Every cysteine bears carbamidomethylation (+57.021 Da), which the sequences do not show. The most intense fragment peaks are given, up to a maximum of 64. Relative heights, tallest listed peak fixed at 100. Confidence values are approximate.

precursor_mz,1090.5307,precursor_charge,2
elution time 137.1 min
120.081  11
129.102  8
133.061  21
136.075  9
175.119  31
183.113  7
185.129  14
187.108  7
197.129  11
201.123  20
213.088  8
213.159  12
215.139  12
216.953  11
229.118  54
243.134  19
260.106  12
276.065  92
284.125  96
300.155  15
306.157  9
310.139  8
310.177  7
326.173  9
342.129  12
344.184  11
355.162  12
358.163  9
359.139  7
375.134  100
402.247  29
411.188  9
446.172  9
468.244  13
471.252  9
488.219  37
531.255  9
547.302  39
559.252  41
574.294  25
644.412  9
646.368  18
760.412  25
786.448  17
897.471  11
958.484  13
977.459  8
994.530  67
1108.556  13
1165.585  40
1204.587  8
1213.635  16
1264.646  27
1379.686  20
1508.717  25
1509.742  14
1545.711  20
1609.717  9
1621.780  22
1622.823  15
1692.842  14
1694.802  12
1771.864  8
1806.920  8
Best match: DCVLALEDVGNPHNVGAIMR
Conf.: 0.99
Modifications: only the fixed ones
Formula: C91H150N28O30S2
Monoisotopic mass: 2179.0514 Da
Explained intensity: 54%
Protein: tRNA/rRNA methyltransferase (PMI0401, B4EUY2)
Protein positions: 218-237
Protein's organism: Proteus mirabilis
Order taken from the database: D1-C2, G16-I18
Peak identities:
120.081  11 = unknown
129.102  8 = unknown
133.061  21 = unknown
136.075  9 = unknown
175.119  31 = y1
183.113  7 = unknown
185.129  14 = internal LA
187.108  7 = unknown
197.129  11 = unknown
201.123  20 = unknown
213.088  8 = unknown
213.159  12 = internal VL
215.139  12 = internal LE-28
216.953  11 = unknown
229.118  54 = unknown
243.134  19 = internal LE
260.106  12 = internal CV
276.065  92 = b2
284.125  96 = unknown
300.155  15 = unknown
306.157  9 = y2
310.139  8 = unknown
310.177  7 = unknown
326.173  9 = unknown
342.129  12 = unknown
344.184  11 = unknown
355.162  12 = unknown
358.163  9 = unknown
359.139  7 = unknown
375.134  100 = b3
402.247  29 = unknown
411.188  9 = unknown
446.172  9 = unknown
468.244  13 = unknown
471.252  9 = unknown
488.219  37 = b4
531.255  9 = a5
547.302  39 = y5
559.252  41 = b5
574.294  25 = unknown
644.412  9 = unknown
646.368  18 = y6
760.412  25 = y7
786.448  17 = unknown
897.471  11 = y8
958.484  13 = unknown
977.459  8 = unknown
994.530  67 = y9
1108.556  13 = y10
1165.585  40 = y11
1204.587  8 = unknown
1213.635  16 = unknown
1264.646  27 = y12
1379.686  20 = y13
1508.717  25 = y14
1509.742  14 = unknown
1545.711  20 = unknown
1609.717  9 = unknown
1621.780  22 = y15
1622.823  15 = unknown
1692.842  14 = y16
1694.802  12 = unknown
1771.864  8 = unknown
1806.920  8 = unknown
Likely also present: VEIETPEDYM(ox)GDVIGDLNR (2+, m/z 1091.00): 229.12 is b2; 402.25 is y3; 574.29 is y5; 786.45 is y7; 1609.72 is y14

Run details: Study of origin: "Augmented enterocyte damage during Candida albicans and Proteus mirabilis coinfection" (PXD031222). Species in the dataset: Candida albicans and Proteus mirabilis HI4320. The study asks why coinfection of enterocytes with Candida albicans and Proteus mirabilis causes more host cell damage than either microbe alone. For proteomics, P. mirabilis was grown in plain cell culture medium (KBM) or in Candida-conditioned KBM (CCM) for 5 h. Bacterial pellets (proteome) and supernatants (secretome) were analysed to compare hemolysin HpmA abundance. Sample details: strain: HI4320; medium: KBM cell culture medium; treatment: none (unconditioned medium); time: 5 h. Digestion protease: trypsin. Measured on Q Exactive HF.